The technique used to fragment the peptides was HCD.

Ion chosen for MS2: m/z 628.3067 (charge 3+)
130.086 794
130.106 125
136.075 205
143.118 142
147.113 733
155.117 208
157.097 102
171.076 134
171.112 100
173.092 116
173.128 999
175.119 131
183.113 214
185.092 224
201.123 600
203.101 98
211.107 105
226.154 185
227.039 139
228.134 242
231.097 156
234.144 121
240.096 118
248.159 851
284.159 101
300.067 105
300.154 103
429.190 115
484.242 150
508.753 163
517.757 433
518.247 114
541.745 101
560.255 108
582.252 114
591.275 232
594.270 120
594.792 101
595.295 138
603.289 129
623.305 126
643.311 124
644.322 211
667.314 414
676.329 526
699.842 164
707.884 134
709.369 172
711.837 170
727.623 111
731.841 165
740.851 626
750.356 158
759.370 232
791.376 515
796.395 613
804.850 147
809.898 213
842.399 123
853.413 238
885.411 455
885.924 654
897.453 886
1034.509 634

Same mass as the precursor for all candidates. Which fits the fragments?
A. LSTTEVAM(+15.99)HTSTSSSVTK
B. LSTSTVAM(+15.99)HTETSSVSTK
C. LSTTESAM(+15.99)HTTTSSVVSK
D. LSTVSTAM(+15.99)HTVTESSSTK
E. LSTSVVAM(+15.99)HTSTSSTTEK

It is A, LSTTEVAM(+15.99)HTSTSSSVTK. b and y ions matched in the spectrum: 13 for A, 6 for B, 7 for C, 6 for D and 4 for E.

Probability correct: 99%
Peaks accounted for:
130.086 y1-NH3
143.118 internal VA-CO
147.113 y1
171.112 internal VA
173.128 a2
183.113 b2-H2O
185.092 internal TT-H2O
201.123 b2
203.101 internal TT
231.097 internal TE
248.159 y2
284.159 b3-H2O
300.154 internal EVA
508.753 y10-H2O^2
517.757 y10^2
591.275 y11^2
667.314 y13-H2O^2
676.329 y13^2
709.369 y7
731.841 y14-H2O^2
740.851 y14^2
759.370 y15-CH4SO^2
791.376 y15^2
796.395 y8
853.413 y17-CH4SO^2
885.411 y17^2
897.453 y9
1034.509 y10